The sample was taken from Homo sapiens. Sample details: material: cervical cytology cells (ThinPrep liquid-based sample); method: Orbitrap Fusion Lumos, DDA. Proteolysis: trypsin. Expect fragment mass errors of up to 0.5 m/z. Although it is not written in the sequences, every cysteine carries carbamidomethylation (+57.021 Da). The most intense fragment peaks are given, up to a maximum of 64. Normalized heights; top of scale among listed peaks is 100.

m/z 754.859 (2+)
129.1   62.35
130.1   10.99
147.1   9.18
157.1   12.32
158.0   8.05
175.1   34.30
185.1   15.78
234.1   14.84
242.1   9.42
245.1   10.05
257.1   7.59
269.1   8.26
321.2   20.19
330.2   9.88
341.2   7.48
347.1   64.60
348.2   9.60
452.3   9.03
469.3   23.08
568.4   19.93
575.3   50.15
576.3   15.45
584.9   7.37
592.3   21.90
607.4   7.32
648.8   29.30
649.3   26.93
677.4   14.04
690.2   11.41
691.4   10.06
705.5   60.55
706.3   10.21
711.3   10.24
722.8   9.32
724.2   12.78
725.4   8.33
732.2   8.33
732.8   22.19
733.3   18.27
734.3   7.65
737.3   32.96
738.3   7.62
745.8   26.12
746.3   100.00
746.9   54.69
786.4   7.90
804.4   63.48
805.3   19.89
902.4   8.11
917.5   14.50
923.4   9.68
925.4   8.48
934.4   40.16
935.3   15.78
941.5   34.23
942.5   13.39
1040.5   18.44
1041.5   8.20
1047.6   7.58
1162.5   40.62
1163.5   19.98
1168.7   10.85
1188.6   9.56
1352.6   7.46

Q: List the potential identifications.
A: RTMQNTSDLDTAR (prob. 99%)

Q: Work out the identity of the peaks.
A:
746.3	precursor-H2O^2+
347.1	y3
129.1	a1
575.3	y5
1162.5	b10
934.4	b8
175.1	y1
1163.5	b10 isotope
935.3	b8 isotope
576.3	y5 isotope
917.5	b8-NH3
157.1	y1-H2O
330.2	y3-NH3
732.2	b6
1047.6	b9
1352.6	y12

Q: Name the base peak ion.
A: The annotation at m/z 746.3 is precursor-H2O^2+, which stands for the whole peptide after loss of water.